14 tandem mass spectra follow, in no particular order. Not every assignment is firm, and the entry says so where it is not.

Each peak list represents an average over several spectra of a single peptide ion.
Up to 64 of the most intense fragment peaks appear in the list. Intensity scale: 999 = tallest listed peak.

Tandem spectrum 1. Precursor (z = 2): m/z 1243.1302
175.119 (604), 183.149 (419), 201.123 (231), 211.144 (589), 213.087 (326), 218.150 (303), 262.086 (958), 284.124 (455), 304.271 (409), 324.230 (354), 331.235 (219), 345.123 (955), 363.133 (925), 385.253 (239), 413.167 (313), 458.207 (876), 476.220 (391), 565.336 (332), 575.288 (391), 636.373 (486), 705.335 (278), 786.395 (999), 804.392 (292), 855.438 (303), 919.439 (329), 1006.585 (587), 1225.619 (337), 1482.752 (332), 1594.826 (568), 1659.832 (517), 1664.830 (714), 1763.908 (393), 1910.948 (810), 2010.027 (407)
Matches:
- M[Oxidation]NTIVFVEDDAEVGSLIAAYLAK 99%
Modified residues: oxidation on M1
Cleavages seen: 10 of 22
Protein: Transcriptional regulatory protein RstA (rstA, P52108)
Ion assignments:
  201.123 y2-NH3
  218.150 y2
  262.086 b2
  331.235 y3
  345.123 b3-H2O
  363.133 b3
  458.207 b4-H2O
  476.220 b4
  565.336 y5
  575.288 b5
  636.373 y6
  705.335 b6-NH3
  804.392 b7-NH3
  1664.830 y16
  1763.908 y17

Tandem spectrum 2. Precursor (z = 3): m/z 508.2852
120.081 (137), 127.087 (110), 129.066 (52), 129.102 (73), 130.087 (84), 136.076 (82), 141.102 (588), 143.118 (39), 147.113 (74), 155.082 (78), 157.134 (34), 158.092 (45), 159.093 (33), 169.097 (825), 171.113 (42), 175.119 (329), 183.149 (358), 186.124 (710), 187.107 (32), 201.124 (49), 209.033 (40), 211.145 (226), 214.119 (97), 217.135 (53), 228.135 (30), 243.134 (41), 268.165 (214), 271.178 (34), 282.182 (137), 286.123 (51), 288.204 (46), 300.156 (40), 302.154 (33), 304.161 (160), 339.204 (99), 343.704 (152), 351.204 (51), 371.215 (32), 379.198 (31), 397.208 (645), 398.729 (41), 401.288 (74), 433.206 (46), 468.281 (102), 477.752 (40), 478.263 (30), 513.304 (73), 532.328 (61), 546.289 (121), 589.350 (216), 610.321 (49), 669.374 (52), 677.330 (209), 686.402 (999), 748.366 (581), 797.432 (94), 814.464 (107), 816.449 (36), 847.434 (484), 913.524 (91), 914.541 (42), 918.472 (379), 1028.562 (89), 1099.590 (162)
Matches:
- NVPLADVQPGMLLR 99%
Modified residues: none
Cleavages seen: 11 of 13
Ion assignments:
  158.092 y1-NH3
  175.119 y1
  186.124 a2
  214.119 b2
  271.178 y2-NH3
  282.182 internal-PLA
  286.123 internal-PGM
  288.204 y2
  300.156 internal-LAD
  302.154 internal-GML
  343.704 y6^2+
  397.208 internal-PLAD
  401.288 y3
  478.263 b5-NH3
  532.328 y4
  589.350 y5
  610.321 b6
  669.374 y6-NH3
  686.402 y6
  797.432 y7-NH3
  814.464 y7
  913.524 y8
  914.541 y8 13C
  1028.562 y9
  1099.590 y10

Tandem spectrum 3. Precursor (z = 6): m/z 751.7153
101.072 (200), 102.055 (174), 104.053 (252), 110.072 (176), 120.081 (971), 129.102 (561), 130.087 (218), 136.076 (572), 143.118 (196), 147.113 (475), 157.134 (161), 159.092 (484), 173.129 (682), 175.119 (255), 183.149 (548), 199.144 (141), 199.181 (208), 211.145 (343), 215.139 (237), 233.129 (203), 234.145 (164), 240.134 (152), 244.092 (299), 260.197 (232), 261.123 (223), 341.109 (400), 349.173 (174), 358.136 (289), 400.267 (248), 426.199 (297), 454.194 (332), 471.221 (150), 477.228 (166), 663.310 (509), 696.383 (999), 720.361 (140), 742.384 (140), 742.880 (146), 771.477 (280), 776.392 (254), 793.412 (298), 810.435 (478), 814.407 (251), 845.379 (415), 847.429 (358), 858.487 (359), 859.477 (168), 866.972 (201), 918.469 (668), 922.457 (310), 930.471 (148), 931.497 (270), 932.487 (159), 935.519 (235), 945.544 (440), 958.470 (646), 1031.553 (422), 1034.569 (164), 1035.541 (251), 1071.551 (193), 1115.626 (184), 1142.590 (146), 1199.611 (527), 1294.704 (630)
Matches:
- NPLGLAAGLDKDGEC[Carbamidomethyl]IDALGAMGFGSIEIGTVTPRPQPGNDKPR 60%
Ion assignments:
  101.072 imm. Q
  102.055 imm. E
  104.053 imm. M
  120.081 imm. F
  175.119 y1
  400.267 y3
  810.435 y15^2+
  866.972 y16^2+
  931.497 y17^2+
  1031.553 y19^2+

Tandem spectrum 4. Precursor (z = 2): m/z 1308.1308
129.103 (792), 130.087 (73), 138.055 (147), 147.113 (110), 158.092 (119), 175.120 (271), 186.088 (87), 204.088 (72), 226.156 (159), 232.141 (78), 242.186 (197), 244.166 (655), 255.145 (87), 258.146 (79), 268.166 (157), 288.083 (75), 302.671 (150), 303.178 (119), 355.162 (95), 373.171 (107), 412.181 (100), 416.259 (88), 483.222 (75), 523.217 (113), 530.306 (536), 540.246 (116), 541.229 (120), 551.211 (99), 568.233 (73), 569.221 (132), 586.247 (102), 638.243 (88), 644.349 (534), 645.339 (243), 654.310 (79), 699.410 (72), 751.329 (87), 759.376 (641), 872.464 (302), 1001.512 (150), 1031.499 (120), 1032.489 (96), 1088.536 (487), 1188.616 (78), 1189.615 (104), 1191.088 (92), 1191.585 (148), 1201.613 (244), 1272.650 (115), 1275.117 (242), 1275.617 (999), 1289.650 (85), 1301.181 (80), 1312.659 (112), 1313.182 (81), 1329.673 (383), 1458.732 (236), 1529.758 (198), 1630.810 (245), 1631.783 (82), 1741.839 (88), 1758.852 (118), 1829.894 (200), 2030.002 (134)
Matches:
- NAN[Deamidated]DGISLAQTAEGALSEINN[Deamidated]NLQR 65%
- NAN[Deamidated]DGISLAQTAEGALSEIN[Deamidated]NNLQR 20%
Same sequence; the site is what is uncertain.
Ion assignments under the best match:
  158.092 a2
  175.120 y1
  186.088 b2
  258.146 internal-GIS
  288.083 internal-N[Deamidated]DG
  303.178 y2
  373.171 internal-DGIS
  416.259 y3
  530.306 y4
  568.233 b6-H2O
  569.221 b6-NH3
  586.247 b6
  645.339 y5
  759.376 y6
  872.464 y7
  1001.512 y8
  1088.536 y9
  1201.613 y10
  1272.650 y11
  1312.659 y12-NH3
  1329.673 y12
  1458.732 y13
  1529.758 y14
  1630.810 y15
  1741.839 y16-NH3
  1758.852 y16
  1829.894 y17
  2030.002 y19

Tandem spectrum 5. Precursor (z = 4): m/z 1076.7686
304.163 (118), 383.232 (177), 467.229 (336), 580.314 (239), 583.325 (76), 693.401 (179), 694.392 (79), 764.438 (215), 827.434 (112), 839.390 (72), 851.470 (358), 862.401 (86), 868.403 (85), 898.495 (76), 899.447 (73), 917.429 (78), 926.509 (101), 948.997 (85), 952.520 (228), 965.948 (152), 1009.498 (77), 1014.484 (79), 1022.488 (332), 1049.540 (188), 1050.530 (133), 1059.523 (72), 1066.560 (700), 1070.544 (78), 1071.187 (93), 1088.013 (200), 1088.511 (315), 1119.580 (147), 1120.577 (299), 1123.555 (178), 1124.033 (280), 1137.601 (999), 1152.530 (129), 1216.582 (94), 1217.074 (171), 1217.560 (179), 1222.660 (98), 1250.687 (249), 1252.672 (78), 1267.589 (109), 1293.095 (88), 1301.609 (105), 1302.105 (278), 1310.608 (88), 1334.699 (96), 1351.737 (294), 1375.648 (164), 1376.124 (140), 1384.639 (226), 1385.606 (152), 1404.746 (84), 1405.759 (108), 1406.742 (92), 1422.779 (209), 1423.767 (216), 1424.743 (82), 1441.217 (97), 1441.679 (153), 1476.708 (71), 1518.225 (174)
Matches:
- MN[Deamidated]KTEFYADLNRDFN[Deamidated]ALMAGETSFLATLANTSALLYER 35%
- MNKTEFYADLN[Deamidated]RDFN[Deamidated]ALMAGETSFLATLANTSALLYER 30%
- MN[Deamidated]KTEFYADLN[Deamidated]RDFNALMAGETSFLATLANTSALLYER 25%
Same sequence; the site is what is uncertain.
Protein: Free methionine-R-sulfoxide reductase (msrC, P76270)
Ion assignments under the best match:
  304.163 y2
  467.229 y3
  580.314 y4
  693.401 y5
  694.392 y5 13C
  764.438 y6
  851.470 y7
  952.520 y8
  1049.540 y9-NH3
  1050.530 y9-NH3 13C
  1066.560 y9
  1119.580 y10-H2O
  1120.577 y10-NH3
  1137.601 y10
  1217.560 b21^2+
  1250.687 y11
  1334.699 y12-NH3
  1351.737 y12
  1376.124 b24-H2O^2+
  1422.779 y13
  1423.767 y13 13C
  1441.679 b25^2+

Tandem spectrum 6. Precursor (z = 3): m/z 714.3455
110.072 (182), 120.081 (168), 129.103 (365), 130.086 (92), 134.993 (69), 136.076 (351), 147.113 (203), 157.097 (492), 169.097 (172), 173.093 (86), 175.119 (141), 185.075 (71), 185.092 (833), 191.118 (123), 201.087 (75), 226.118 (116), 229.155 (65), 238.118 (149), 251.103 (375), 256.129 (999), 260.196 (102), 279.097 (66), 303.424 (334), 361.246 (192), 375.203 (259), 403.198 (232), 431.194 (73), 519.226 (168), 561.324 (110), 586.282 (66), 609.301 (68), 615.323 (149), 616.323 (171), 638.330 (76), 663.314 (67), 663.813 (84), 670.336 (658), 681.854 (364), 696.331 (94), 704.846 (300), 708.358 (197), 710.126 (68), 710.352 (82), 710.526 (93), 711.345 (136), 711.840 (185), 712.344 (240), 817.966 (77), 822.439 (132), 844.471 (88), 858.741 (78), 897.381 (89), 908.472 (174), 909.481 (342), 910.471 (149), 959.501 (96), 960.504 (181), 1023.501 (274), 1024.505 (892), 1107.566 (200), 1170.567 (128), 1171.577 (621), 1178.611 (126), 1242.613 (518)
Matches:
- N[Deamidated]TAHYKSPAFDSIM[Oxidation]AETLK 90%
Modified residues: deamidation on N1 and oxidation on M14
Cleavages seen: 8 of 18
Protein: Periplasmic oligopeptide-binding protein OppA (oppA, P23843)
Ion assignments:
  110.072 imm. H
  120.081 imm. F
  129.103 y1-H2O
  130.086 y1-NH3
  136.076 imm. Y
  147.113 y1
  260.196 y2
  361.246 y3
  561.324 y5
  708.358 y6
  844.471 y8-CH4SO
  908.472 y8
  959.501 y9-CH4SO
  1023.501 y9
  1170.567 y10

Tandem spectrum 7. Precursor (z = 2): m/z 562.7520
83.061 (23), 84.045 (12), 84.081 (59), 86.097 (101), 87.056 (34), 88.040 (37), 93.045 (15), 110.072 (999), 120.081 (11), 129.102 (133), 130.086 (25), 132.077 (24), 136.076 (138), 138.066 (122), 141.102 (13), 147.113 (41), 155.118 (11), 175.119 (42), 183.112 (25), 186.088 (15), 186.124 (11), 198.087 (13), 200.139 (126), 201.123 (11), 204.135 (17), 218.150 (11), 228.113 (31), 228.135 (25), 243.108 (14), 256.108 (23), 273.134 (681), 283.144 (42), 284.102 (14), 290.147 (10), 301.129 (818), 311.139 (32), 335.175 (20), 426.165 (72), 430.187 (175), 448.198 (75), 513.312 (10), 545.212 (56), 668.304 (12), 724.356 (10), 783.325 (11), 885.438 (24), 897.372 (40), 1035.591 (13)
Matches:
- NLNDTNYN[Deamidated]R 85%
- NLNDTN[Deamidated]YNR 5%
Same sequence; the site is what is uncertain.
Modified residues: deamidation on N8
Cleavages seen: 5 of 8
Protein: Putative acyl-CoA thioester hydrolase YbhC (ybhC, P46130)
Ion assignments under the best match:
  86.097 imm. L/I
  87.056 a1
  88.040 imm. D
  136.076 imm. Y
  175.119 y1
  200.139 a2
  228.135 b2
  290.147 y2
  668.304 y5
  783.325 y6
  897.372 y7

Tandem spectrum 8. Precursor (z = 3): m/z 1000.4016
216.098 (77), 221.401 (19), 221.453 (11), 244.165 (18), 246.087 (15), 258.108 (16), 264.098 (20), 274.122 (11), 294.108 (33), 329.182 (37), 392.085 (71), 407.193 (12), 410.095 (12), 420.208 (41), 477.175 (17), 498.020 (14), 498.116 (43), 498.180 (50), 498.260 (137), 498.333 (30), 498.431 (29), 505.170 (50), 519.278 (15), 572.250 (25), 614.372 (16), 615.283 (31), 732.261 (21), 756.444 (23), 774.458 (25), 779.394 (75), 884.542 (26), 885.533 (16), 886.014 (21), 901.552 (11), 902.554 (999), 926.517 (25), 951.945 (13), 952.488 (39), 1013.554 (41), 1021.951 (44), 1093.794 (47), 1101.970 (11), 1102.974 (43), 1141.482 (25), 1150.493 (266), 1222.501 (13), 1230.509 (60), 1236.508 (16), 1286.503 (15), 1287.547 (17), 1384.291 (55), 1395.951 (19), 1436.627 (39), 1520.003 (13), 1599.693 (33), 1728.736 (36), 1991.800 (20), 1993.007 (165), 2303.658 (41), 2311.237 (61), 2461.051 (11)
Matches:
- MS[Phospho]QLC[Carbamidomethyl]PC[Carbamidomethyl]GSAVEYSLC[Carbamidomethyl]C[Carbamidomethyl]HPYVSGEK 90%
Modified residues: phosphorylation on S2, carbamidomethylation on C5, carbamidomethylation on C7, carbamidomethylation on C16 and carbamidomethylation on C17
Cleavages seen: 11 of 24
Protein: UPF0225 protein YchJ (ychJ, P37052)
Ion assignments:
  216.098 internal-GSA
  407.193 internal-YVSG
  420.208 y4
  519.278 y5
  572.250 internal-PC[Carbamidomethyl]GSAV
  779.394 y7
  1021.951 y18^2+
  1101.970 y19^2+
  1141.482 y20-H2O^2+
  1150.493 y20^2+
  1230.509 y21^2+
  1236.508 y10
  1436.627 y12
  1599.693 y13
  1728.736 y14

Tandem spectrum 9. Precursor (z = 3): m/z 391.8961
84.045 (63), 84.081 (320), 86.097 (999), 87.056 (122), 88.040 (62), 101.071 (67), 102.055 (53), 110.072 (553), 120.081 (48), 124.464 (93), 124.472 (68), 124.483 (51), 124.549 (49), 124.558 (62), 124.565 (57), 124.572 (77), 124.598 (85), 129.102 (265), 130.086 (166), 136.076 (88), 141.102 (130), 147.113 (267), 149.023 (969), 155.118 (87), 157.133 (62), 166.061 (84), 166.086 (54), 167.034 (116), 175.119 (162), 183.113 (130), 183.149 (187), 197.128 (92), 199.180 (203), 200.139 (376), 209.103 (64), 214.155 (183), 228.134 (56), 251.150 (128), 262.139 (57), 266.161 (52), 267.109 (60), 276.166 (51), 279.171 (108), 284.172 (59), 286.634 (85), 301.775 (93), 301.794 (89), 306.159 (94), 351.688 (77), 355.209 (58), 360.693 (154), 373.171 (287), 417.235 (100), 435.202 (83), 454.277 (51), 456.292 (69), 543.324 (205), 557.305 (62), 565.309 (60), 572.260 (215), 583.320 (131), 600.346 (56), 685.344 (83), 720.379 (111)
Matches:
- NLIIHEVAHK 99%
Modified residues: none
Cleavages seen: 7 of 9
Protein: Mlc titration factor A (mtfA, P76346)
Ion assignments:
  84.045 imm. E-H2O
  84.081 imm. K-NH3
  86.097 imm. L/I
  87.056 a1
  102.055 imm. E
  110.072 imm. H
  129.102 y1-H2O
  130.086 y1-NH3
  147.113 y1
  200.139 a2
  228.134 b2
  266.161 y2-H2O
  284.172 y2
  355.209 y3
  417.235 y7^2+
  454.277 y4
  565.309 y5-H2O
  583.320 y5

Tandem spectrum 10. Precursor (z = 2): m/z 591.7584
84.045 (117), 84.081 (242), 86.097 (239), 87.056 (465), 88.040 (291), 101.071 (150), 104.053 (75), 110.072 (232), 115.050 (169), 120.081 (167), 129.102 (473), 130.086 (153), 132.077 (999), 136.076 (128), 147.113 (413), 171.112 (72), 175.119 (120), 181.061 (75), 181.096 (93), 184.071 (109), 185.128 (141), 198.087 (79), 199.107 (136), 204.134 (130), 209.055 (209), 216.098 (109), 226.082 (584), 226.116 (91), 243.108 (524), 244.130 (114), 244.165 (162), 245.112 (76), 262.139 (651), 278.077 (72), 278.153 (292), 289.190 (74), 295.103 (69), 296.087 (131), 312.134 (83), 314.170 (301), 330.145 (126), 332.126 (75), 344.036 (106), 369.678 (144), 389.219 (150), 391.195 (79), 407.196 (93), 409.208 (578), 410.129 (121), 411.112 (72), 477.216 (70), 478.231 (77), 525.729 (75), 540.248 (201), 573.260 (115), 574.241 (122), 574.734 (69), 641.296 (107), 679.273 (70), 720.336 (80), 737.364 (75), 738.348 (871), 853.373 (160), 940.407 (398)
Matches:
- NQSDPTMFN[Deamidated]K 99%
Modified residues: deamidation on N9
Cleavages seen: 8 of 9
Protein: Acetolactate synthase isozyme 1 small subunit (ilvN, P0ADF8)
Ion assignments:
  84.045 imm. Q-NH3
  84.081 imm. K-NH3
  87.056 a1
  88.040 imm. D
  101.071 imm. Q
  104.053 imm. M
  120.081 imm. F
  129.102 y1-H2O
  130.086 y1-NH3
  147.113 y1
  171.112 internal-PT-CO
  181.096 internal-PT-H2O
  198.087 internal-QS-H2O
  199.107 internal-PT
  216.098 internal-QS
  226.082 b2-NH3
  243.108 b2
  244.130 y2-H2O
  245.112 y2-NH3
  262.139 y2
  312.134 internal-PTM-H2O
  330.145 internal-PTM
  369.678 y6^2+
  391.195 y3-H2O
  409.208 y3
  477.216 internal-PTMF
  525.729 y9-H2O^2+
  540.248 y4
  641.296 y5
  720.336 y6-H2O
  738.348 y6
  853.373 y7
  940.407 y8

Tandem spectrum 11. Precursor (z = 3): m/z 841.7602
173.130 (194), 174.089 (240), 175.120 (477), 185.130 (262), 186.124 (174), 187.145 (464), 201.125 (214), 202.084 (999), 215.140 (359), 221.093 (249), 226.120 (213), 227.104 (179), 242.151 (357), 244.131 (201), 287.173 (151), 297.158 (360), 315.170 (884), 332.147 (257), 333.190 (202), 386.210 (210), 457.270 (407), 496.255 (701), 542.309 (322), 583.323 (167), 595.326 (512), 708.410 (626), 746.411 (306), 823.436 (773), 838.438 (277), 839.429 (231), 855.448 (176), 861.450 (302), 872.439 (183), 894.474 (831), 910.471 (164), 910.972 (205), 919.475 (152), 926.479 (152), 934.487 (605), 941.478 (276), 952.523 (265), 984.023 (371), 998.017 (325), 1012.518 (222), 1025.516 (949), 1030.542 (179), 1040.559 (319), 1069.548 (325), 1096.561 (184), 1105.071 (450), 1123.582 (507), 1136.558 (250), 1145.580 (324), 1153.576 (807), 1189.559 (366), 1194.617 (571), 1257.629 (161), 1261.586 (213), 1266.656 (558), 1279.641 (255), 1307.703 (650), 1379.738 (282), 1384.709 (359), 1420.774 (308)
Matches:
- NSLANWQSDKLLQMADLVYTGR 99%
Modified residues: none
Cleavages seen: 17 of 21
Protein: Alpha-2-macroglobulin (yfhM, P76578)
Ion assignments:
  173.130 internal-SL-CO
  174.089 a2
  175.120 y1
  185.130 internal-LA
  201.125 internal-SL
  202.084 b2
  242.151 internal-LQ
  244.131 internal-DK
  287.173 a3
  297.158 b3-H2O
  315.170 b3
  333.190 y3
  386.210 b4
  496.255 y4
  595.326 y5
  708.410 y6
  823.436 y7
  855.448 y15^2+
  894.474 y8
  910.471 y16-H2O^2+
  910.972 y16-NH3^2+
  919.475 y16^2+
  1012.518 y17^2+
  1025.516 y9
  1069.548 y18^2+
  1096.561 y19-NH3^2+
  1105.071 y19^2+
  1136.558 y10-NH3
  1153.576 y10
  1257.629 b11
  1266.656 y11
  1379.738 y12

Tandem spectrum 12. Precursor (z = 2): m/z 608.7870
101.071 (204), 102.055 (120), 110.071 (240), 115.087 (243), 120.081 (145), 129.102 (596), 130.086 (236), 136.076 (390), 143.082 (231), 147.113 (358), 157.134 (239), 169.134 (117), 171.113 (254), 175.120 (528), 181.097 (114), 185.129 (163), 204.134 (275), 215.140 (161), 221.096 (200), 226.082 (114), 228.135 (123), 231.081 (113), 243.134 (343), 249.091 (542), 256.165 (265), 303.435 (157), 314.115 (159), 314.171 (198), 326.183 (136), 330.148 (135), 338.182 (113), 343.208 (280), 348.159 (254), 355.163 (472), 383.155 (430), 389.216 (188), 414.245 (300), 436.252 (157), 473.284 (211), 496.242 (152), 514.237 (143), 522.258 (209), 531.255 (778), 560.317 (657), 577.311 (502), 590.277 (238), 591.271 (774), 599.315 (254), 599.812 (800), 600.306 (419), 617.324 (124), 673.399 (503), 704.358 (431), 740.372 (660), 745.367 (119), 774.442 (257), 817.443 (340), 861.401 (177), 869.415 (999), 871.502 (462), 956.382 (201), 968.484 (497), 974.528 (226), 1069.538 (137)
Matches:
- M[Oxidation]TVEYYAPAR 99%
Modified residues: oxidation on M1
Cleavages seen: 8 of 9
Protein: Acyl-CoA thioester hydrolase YbgC (ybgC, P0A8Z3)
Ion assignments:
  102.055 imm. E
  136.076 imm. Y
  175.120 y1
  221.096 a2
  231.081 b2-H2O
  249.091 b2
  326.183 y3-NH3
  330.148 b3-H2O
  343.208 y3
  348.159 b3
  414.245 y4
  577.311 y5
  740.372 y6
  869.415 y7
  968.484 y8
  1069.538 y9

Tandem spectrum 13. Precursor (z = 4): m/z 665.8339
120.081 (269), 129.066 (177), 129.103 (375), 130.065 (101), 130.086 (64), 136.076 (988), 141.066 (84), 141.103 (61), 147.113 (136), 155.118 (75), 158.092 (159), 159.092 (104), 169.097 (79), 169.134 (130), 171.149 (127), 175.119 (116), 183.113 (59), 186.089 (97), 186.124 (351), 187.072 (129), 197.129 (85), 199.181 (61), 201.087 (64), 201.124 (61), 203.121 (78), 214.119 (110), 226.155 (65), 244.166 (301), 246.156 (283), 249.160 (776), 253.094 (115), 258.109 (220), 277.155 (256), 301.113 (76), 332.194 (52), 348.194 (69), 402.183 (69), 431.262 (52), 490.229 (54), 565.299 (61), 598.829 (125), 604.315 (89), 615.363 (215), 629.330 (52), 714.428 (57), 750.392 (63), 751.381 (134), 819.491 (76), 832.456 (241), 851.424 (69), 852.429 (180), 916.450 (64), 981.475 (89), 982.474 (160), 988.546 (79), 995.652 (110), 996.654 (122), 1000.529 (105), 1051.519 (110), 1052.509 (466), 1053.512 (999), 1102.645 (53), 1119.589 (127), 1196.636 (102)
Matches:
- N[Deamidated]ANTKLPN[Deamidated]GANYGFPVSTMHIVANK 55%
- NAN[Deamidated]TKLPN[Deamidated]GANYGFPVSTMHIVANK 15%
- N[Deamidated]ANTKLPNGAN[Deamidated]YGFPVSTMHIVANK 15%
Same sequence; the site is what is uncertain.
Ion assignments under the best match:
  120.081 imm. F
  129.103 y1-H2O
  130.086 y1-NH3
  136.076 imm. Y
  147.113 y1
  187.072 b2
  301.113 b3
  332.194 y3
  431.262 y4
  598.829 y11^2+
  1000.529 y9
  1196.636 y11

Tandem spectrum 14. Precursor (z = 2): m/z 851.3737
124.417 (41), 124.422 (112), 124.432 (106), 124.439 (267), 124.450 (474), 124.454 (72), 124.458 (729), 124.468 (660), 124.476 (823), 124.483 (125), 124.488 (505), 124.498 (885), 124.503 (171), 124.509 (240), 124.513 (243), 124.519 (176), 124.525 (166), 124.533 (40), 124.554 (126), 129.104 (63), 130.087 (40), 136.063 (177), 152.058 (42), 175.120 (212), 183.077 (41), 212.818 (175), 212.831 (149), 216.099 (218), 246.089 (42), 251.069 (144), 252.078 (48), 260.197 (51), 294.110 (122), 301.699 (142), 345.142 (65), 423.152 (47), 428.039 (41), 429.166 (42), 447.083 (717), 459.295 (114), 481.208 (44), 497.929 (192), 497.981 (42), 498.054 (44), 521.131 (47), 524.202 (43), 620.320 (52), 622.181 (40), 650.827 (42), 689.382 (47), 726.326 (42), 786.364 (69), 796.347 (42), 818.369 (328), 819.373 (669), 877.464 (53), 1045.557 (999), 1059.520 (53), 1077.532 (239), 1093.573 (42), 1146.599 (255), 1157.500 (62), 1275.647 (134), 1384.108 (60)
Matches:
- MS[Phospho]QETPASTTEAQIK 90%
Modified residues: phosphorylation on S2
Cleavages seen: 7 of 14
Protein: Lipophilic envelope-spanning tunnel protein B (letB, P76272)
Ion assignments:
  129.104 y1-H2O
  130.087 y1-NH3
  260.197 y2
  459.295 y4
  689.382 y6
  877.464 y8
  1045.557 y10
  1146.599 y11
  1275.647 y12

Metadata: organism=Escherichia coli. The experiment used HCD for fragmentation.